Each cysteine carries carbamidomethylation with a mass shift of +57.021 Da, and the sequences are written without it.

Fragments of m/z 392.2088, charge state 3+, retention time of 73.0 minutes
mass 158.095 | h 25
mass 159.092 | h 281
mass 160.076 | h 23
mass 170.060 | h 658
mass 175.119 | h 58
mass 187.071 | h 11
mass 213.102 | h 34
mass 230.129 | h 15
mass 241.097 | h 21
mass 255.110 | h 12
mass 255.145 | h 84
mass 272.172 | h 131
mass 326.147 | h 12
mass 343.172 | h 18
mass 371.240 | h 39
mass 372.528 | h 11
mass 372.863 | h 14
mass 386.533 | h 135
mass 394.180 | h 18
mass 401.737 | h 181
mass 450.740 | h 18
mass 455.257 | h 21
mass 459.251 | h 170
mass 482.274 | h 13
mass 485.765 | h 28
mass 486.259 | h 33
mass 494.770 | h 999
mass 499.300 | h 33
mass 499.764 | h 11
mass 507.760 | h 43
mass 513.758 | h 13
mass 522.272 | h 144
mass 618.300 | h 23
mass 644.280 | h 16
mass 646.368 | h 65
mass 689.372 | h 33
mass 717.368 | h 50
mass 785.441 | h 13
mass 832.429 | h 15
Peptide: WADRFQVPR
Match probability: 0.99
Mods: none
Matched intensity: 67%
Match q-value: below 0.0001
From protein: Elongation factor G (fusA, O66428)
Neutral mass: 1173.605 Da
Order taken from the database: none
Peak labels: {"y1": 175.119, "y2": 272.172, "y3": 371.240, "y4": 499.300, "y5": 646.368, "y6++": 401.737, "y7++": 459.251, "y8++": 494.770, "y1-NH3": 158.095, "y2-NH3": 255.145, "y4-NH3": 482.274, "y6-NH3": 785.441, "y7-NH3++": 450.740, "y8-H2O++": 485.765, "y8-NH3++": 486.259, "b6-NH3++": 394.180, "a2": 230.129, "precursor-NH3+++": 386.533, "internal AD": 187.071, "internal ADR": 343.172, "W immonium": 159.092}

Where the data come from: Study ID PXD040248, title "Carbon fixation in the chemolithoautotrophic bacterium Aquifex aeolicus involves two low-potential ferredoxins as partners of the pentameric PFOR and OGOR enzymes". Sample: Aquifex aeolicus. Sample conditions: strain: VF5; material: cells; medium: SME mineral medium with H2/CO2 and thiosulfate; time: late exponential phase; extract: soluble fraction. The proteins had been digested by trypsin. Spectra were acquired by HCD fragmentation; the instrument was Q Exactive.